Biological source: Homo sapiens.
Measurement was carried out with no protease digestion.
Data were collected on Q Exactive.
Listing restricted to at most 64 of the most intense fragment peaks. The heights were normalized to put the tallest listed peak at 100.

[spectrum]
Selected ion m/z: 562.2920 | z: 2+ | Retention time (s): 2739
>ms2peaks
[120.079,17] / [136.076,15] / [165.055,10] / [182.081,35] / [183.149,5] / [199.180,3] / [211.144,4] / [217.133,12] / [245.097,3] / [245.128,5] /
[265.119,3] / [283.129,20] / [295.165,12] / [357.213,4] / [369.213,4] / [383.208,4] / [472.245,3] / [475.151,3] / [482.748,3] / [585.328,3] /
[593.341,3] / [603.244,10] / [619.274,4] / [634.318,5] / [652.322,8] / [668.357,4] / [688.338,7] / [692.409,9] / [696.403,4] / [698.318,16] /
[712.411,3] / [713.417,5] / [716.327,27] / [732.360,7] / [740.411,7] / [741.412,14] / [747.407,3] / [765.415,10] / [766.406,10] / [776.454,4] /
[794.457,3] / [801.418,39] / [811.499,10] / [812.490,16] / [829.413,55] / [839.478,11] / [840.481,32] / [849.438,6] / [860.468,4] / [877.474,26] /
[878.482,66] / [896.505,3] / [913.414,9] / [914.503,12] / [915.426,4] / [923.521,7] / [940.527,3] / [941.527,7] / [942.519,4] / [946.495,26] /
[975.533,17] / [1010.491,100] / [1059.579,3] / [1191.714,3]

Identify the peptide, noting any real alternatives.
{"IPM[Oxidation]DDKLLY": "98%"}

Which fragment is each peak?
136.076 immonium Y; 182.081 y1+; 183.149 a2+; 211.144 b2+; 295.165 y2+; 357.213 int. DKL; 475.151 int. PM[Oxidation]DD; 603.244 int. PM[Oxidation]DDK; 688.338 a6+; 698.318 b6-H2O+; 716.327 b6+; 765.415 b7-CH4SO+; 766.406 y6+; 801.418 a7+; 829.413 b7+; 849.438 y7-CH4SO+; 1010.491 y8+
Probably mixed in: FPPREIVTY, 2+, precursor 561.31. Ions: 245.128 b2+; 283.129 y2+; 740.411 b6+; 839.478 b7+; 877.474 y7+; 940.527 b8+